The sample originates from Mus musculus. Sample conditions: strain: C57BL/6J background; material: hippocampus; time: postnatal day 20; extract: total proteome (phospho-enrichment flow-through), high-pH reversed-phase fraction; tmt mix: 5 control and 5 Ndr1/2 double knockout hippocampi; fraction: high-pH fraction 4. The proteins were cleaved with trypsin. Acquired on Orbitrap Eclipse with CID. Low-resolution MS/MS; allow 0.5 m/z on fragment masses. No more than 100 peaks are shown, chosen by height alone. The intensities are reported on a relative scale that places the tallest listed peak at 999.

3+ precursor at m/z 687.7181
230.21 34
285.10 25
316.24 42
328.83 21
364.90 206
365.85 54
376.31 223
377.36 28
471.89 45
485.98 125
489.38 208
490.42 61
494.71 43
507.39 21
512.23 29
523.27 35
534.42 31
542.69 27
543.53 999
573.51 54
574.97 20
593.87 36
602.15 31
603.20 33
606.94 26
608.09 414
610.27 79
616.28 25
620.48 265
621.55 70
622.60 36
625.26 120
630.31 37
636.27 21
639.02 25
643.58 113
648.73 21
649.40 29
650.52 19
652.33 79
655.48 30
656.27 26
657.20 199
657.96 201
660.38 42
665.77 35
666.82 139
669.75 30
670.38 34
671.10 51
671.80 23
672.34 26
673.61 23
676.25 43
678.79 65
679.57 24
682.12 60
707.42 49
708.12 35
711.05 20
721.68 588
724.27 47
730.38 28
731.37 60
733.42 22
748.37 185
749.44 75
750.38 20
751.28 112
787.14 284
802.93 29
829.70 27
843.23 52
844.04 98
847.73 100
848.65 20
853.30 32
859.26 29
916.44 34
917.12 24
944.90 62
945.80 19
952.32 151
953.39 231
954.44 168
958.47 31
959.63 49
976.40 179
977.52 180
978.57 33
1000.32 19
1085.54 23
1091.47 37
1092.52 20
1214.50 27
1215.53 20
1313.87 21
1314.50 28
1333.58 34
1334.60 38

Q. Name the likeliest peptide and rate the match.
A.
  [TMT6plex]-NIRDLEDEVQMLK[TMT6plex] - 99%

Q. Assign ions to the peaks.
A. 316.24 is a1, 364.90 is b4^2, 376.31 is y1, 377.36 is y1 iso1, 485.98 is b6^2, 489.38 is y2, 490.42 is y2 iso1, 543.53 is b7^2, 608.09 is b8^2, 620.48 is y3, 621.55 is y3 iso1, 657.20 is b9^2, 721.68 is b10^2, 748.37 is y4, 749.44 is y4 iso1, 787.14 is b11^2, 802.93 is y11^2, 847.73 is y5, 848.65 is y5 iso1, 976.40 is y6, 1085.54 is b7, 1214.50 is b8, 1215.53 is b8 iso1